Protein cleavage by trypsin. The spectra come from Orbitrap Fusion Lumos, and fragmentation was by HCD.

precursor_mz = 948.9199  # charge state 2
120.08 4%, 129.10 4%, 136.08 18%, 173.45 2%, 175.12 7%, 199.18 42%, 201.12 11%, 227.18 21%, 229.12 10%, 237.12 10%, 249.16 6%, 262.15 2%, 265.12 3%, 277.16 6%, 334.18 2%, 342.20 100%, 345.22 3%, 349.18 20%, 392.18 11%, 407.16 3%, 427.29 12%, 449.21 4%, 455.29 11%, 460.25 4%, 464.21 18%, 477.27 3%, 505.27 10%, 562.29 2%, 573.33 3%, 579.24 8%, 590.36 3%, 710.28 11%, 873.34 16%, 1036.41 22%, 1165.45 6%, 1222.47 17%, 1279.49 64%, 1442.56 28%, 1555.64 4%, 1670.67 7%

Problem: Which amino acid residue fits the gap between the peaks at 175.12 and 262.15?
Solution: The observed gap, 87.03, agrees with the residue mass of serine (S), 87.03.

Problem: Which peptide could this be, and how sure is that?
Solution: {"IIDLYGGEYYMDDSSR": 0.99}

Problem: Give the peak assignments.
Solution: 136.08 is imm. Y, 175.12 is y1, 199.18 is a2, 201.12 is internal ID-CO, 227.18 is b2, 229.12 is internal ID, 249.16 is internal LY-CO, 262.15 is y2, 277.16 is internal LY, 334.18 is internal LYG, 342.20 is b3, 349.18 is y3, 392.18 is internal DLY, 407.16 is internal YGGE, 427.29 is a4, 449.21 is internal DLYG, 455.29 is b4, 464.21 is y4, 505.27 is internal IDLY, 579.24 is y5, 710.28 is y6, 873.34 is y7, 1036.41 is y8, 1165.45 is y9, 1222.47 is y10, 1279.49 is y11, 1442.56 is y12, 1555.64 is y13, 1670.67 is y14

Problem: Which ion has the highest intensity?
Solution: The peak at m/z 342.20 comes from b3, that is, the first 3 residues (IID), charge 1+.

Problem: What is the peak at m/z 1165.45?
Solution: Ion y9 is the peak at m/z 1165.45: the last 9 residues (EYYMDDSSR), charge 1+.

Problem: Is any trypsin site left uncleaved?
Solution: Missed sites: 0.

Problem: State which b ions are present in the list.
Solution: b2, b3 and b4.